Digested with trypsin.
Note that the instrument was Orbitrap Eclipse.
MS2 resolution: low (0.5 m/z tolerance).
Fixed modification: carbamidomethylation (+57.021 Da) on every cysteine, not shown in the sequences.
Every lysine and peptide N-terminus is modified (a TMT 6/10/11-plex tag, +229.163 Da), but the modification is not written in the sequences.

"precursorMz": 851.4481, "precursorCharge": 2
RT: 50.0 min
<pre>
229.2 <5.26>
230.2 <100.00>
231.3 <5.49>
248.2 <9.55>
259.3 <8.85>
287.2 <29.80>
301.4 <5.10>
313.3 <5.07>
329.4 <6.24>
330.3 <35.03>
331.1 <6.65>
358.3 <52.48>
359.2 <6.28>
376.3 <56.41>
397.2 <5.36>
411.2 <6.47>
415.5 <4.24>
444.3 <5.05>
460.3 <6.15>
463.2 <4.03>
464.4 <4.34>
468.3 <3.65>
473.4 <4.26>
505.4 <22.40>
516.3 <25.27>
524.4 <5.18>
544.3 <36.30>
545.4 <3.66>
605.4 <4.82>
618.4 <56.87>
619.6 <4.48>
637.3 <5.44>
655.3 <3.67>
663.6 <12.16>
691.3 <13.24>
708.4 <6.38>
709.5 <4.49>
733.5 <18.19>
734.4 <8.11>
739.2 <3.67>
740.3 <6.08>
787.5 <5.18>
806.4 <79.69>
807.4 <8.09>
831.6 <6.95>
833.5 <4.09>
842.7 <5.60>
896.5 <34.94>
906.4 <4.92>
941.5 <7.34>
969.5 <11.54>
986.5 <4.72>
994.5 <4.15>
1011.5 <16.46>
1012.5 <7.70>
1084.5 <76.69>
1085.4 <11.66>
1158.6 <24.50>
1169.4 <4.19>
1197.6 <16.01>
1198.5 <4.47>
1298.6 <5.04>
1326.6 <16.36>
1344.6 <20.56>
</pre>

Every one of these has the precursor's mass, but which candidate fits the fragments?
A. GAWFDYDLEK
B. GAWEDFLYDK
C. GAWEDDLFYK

GAWFDYDLEK, choice A.

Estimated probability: 99%
Fragment matches:
376.3	y1
505.4	y2
618.4	y3
733.5	y4
896.5	y5
1011.5	y6
1158.6	y7
1344.6	y8
708.4	y9^2
287.2	b1
358.3	b2
544.3	b3
691.3	b4
806.4	b5
969.5	b6
1084.5	b7
1197.6	b8
1326.6	b9
994.5	y6-NH3
259.3	a1
330.3	a2
516.3	a3
941.5	a6
1298.6	a9
545.4	b3 M+1
734.4	y4 M+1
807.4	b5 M+1
1012.5	y6 M+1
1085.4	b7 M+1
1198.5	b8 M+1